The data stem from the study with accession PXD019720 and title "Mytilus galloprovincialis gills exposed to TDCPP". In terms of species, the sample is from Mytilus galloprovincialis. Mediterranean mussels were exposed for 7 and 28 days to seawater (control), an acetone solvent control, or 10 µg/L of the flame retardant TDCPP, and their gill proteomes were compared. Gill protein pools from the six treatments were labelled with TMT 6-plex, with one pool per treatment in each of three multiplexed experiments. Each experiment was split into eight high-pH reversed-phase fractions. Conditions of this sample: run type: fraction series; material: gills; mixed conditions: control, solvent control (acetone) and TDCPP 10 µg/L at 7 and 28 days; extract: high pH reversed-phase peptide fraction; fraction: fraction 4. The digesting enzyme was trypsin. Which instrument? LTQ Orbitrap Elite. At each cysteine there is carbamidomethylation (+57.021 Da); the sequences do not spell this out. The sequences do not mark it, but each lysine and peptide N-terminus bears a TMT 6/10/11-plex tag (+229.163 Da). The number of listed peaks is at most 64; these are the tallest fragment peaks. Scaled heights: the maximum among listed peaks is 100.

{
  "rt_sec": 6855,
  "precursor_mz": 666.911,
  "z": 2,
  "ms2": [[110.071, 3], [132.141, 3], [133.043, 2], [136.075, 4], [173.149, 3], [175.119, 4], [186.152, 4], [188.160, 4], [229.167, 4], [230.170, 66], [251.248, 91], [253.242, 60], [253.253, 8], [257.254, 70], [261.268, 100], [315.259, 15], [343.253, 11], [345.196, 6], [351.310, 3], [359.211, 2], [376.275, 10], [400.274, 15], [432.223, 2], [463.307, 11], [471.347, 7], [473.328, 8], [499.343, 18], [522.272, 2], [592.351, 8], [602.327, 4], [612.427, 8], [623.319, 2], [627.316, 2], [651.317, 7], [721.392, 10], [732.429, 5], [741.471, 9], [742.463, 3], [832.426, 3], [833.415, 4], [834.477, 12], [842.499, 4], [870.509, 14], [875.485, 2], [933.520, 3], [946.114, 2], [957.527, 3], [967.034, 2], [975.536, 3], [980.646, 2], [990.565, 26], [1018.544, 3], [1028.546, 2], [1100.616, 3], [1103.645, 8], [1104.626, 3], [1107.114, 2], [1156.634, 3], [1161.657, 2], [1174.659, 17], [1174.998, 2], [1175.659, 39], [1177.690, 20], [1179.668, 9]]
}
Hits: {"IGVLEESK": 0.99}
Mods: only the fixed ones | Molecular formula: C54[13C]8H107N11[15N]2O18 | Calculated mass: 1331.8066 Da | Source protein: Small ribosomal subunit protein uS4 (MGAL_10B044863, A0A8B6H5I1)
Assigned peaks: y1 at 376.28; y2 at 463.31; y3 at 592.35; y4 at 721.39; y5 at 834.48; y7 at 990.57; b1 at 343.25; b2 at 400.27; b3 at 499.34; b4 at 612.43; b5 at 741.47; b6 at 870.51; a1 at 315.26; a3 at 471.35; intact tag at 230.17